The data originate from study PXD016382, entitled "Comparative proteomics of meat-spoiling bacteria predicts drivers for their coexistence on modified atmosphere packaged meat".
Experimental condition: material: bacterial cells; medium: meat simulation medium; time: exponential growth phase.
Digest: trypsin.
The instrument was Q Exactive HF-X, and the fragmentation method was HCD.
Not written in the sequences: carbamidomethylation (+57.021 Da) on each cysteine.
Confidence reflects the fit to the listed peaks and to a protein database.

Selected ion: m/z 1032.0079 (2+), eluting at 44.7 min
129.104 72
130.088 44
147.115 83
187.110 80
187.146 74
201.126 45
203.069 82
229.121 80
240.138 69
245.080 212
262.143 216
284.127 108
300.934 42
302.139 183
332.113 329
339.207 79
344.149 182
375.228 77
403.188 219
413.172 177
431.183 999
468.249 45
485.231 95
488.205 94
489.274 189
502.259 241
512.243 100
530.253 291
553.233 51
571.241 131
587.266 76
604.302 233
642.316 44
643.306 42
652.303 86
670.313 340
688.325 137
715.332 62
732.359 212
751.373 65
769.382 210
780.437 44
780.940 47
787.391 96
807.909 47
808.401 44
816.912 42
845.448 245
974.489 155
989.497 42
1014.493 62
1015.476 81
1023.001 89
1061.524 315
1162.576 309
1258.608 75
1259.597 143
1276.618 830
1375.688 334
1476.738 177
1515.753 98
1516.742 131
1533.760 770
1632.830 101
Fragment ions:
129.104,y1-H2O
130.088,y1-NH3
147.115,y1
187.110,b2
201.126,internal TV
203.069,internal SD
229.121,internal EV
245.080,internal DE
262.143,y2
284.127,b3-H2O
302.139,b3
332.113,internal SDE
344.149,internal DEV
375.228,y3
403.188,a4
413.172,b4-H2O
431.183,b4
489.274,y4
502.259,a5
512.243,b5-H2O
530.253,b5
604.302,y5
670.313,b7-H2O
688.325,b7
715.332,y6-NH3
732.359,y6
769.382,b8-H2O
787.391,b8
807.909,y15-H2O²⁺
808.401,y15-NH3²⁺
816.912,y15²⁺
845.448,y7
974.489,y8
1023.001,prec-H2O²⁺
1061.524,y9
1162.576,y10
1258.608,y11-H2O
1259.597,y11-NH3
1276.618,y11
1375.688,y12
1476.738,y13
1515.753,y14-H2O
1516.742,y14-NH3
1533.760,y14
1632.830,y15
Peptide call: VSDEVGTVNTSELQDNIDK, 0.99
PTMs: none; Calculated mass: 2061.9702 Da; Mass error: +15.0 ppm; Explained intensity: 88%; Backbone bonds with an ion: 17 of 18; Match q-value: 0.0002; Source protein: CAP-Gly protein (RAK27_13375, A0AAW9K871); Location: 157-175; Precursor neutral mass: 2062.001 Da; Order not shown by the fragments: V1-S2